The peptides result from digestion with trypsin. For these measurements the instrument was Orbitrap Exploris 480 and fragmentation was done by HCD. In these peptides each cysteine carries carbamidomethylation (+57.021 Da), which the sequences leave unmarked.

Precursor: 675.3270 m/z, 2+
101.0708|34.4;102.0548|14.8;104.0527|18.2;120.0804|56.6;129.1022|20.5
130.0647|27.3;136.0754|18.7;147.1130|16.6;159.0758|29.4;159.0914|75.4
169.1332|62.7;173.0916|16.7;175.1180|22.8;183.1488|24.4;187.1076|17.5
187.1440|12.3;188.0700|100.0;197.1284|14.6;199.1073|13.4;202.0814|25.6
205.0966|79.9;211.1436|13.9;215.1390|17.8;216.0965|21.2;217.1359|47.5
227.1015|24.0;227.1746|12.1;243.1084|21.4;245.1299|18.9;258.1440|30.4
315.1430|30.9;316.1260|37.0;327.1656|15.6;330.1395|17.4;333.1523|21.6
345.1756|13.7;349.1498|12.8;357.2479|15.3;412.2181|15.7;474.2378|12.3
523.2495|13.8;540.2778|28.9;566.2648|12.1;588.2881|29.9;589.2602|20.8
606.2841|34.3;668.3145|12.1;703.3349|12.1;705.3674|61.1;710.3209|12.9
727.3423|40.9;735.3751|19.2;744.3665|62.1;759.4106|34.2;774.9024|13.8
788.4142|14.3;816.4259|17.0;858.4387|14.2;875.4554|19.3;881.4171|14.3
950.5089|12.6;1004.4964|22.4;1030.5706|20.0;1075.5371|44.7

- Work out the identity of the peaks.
  y1+ +W	205.0966
y2+ +Q	333.1523
y6+	744.3665
b2+ +TG	159.0758
b3+ +V	258.1440
b4+ +S	345.1756
b6+ +FN	606.2841
b7+ +P	703.3349
b8+ +L	816.4259
y2-H2O+	315.1430
y2-NH3+	316.1260
y6-NH3+	727.3423
b4-H2O+	327.1656
b5-H2O+	474.2378
b6-NH3+	589.2602
SNQ internal	330.1395
SFN internal	349.1498
NPLS internal	412.2181
PLSNQ internal	540.2778
imm Q	101.0708
imm F	120.0804
imm W	159.0914

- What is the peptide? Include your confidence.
  TGVSFNPLSNQW (confidence 99%)

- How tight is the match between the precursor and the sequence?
  The error is -1.3 ppm relative to the theoretical m/z of 675.3279.

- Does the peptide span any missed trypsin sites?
  None were missed.

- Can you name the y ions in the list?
  y1, y2 and y6.